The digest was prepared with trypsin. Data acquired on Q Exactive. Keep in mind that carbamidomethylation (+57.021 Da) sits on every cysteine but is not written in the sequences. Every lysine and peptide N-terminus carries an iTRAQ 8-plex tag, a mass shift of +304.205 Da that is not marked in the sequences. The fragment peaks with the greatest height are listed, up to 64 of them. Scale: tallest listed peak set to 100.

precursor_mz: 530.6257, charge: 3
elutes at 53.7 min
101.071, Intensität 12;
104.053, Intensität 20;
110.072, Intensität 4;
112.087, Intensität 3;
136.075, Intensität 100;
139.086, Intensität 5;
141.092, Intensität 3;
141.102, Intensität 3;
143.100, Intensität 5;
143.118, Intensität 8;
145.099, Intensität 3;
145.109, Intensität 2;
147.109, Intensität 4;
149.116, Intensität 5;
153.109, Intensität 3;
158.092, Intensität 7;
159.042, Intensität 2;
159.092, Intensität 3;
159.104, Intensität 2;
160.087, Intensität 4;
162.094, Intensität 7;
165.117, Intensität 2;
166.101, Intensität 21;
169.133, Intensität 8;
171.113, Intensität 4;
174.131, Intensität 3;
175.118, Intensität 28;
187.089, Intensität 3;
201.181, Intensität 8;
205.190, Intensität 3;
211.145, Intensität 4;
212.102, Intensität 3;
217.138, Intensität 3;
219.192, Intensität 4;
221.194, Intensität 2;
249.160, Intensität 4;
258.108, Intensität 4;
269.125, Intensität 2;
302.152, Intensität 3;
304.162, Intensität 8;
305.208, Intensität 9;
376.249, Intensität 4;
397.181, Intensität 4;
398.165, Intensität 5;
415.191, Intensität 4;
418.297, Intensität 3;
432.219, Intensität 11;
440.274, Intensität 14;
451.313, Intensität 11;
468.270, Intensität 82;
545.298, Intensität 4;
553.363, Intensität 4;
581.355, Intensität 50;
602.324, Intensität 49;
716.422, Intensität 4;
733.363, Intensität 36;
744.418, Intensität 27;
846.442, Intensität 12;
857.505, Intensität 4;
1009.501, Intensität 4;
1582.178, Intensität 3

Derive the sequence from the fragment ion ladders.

The neutral mass calculated from the precursor m/z 530.6257 and charge 3+ is 1588.855 Da.

y ladder (C-terminus first), start = water + proton (19.018):
y1 175.118: +156.100 = R
y2 304.162: +129.044 = E
y3 432.219: +128.057 = Q
y4 545.298: +113.079 = L/I
y5 602.324: +57.026 = G
y6 733.363: +131.039 = M
y7 846.442: +113.079 = L/I
y8 1009.501: +163.059 = Y
Difference between MH+ and the last y ion: 580.36 = a gap that may be L/I + Y, after taking off the terminal +304.21 (this step gives no order)

b ladder (N-terminus first), start = proton (1.007):
b1 468.270: +467.263 = Y with the terminal +304.21
b2 581.355: +113.085 = L/I
b3 744.418: +163.063 = Y
b4 857.505: +113.087 = L/I

The peptide YIYIMGIQER is the match, with a theoretical mass of 1588.859 Da. The ladders do not distinguish L from I.

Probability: 0.99
Ions assigned: [(101.071, "imm(Q)"), (104.053, "imm(M)"), (112.087, "imm(R-NH3)"), (136.075, "imm(Y)"), (143.118, "int. GI-CO"), (158.092, "y1-NH3"), (171.113, "int. GI"), (175.118, "y1"), (258.108, "int. QE"), (302.152, "int. IMG"), (304.162, "y2"), (415.191, "y3-NH3"), (432.219, "y3"), (440.274, "a1"), (468.270, "b1"), (545.298, "y4"), (553.363, "a2"), (581.355, "b2"), (602.324, "y5"), (716.422, "a3"), (733.363, "y6"), (744.418, "b3"), (846.442, "y7"), (857.505, "b4"), (1009.501, "y8")]